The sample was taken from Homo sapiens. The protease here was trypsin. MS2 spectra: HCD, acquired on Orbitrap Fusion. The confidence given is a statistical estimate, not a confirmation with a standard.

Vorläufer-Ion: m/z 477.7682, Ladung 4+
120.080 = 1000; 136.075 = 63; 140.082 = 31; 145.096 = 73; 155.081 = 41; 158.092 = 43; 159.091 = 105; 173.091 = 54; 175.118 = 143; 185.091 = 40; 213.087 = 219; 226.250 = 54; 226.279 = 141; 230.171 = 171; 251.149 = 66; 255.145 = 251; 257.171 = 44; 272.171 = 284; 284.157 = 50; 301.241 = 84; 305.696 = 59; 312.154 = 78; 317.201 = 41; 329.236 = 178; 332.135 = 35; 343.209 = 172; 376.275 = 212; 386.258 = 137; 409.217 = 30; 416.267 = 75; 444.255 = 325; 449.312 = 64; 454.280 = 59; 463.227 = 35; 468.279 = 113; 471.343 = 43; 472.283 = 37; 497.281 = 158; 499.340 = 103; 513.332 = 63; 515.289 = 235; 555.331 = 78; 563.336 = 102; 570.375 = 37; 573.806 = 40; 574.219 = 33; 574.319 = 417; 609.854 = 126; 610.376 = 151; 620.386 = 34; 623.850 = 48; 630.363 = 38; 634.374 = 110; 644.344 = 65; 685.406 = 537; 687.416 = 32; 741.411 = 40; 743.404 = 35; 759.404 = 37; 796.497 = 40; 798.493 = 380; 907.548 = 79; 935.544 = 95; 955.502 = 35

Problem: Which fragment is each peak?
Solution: 175.118 is y1+, 272.171 is y2+, 343.209 is y3+, 444.255 is y4+, 515.289 is y5+, 329.236 is b1+, 386.258 is b2+, 499.340 is b3+, 570.375 is b4+, 685.406 is b5+, 798.493 is b6+, 935.544 is b7+, 468.279 is b7++, 574.319 is b9++, 623.850 is b10++, 158.092 is y1-NH3+, 255.145 is y2-NH3+, 497.281 is y5-H2O+, 644.344 is y6-H2O+, 743.404 is y7-H2O+, 955.502 is y9-H2O+, 301.241 is a1+, 471.343 is a3+, 907.548 is a7+, 145.096 is internal AT-CO, 155.081 is internal AT-H2O, 173.091 is internal AT, 185.091 is internal PD-CO, 213.087 is internal PD, 251.149 is internal LH, 312.154 is internal PDV, 463.227 is internal DLHP, 120.080 is Imm-F, 230.171 is intact tag

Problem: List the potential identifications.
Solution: (tmt)-VGLADLHPDVFATAPR
Confidence: confident

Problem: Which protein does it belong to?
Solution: Large ribosomal subunit protein uL4m (MRPL4, Q9BYD3), residues 77 to 92.

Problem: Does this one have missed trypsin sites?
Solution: None present.

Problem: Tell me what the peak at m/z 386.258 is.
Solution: m/z 386.258 represents b2+, namely the first 2 residues (VG), charge 1+.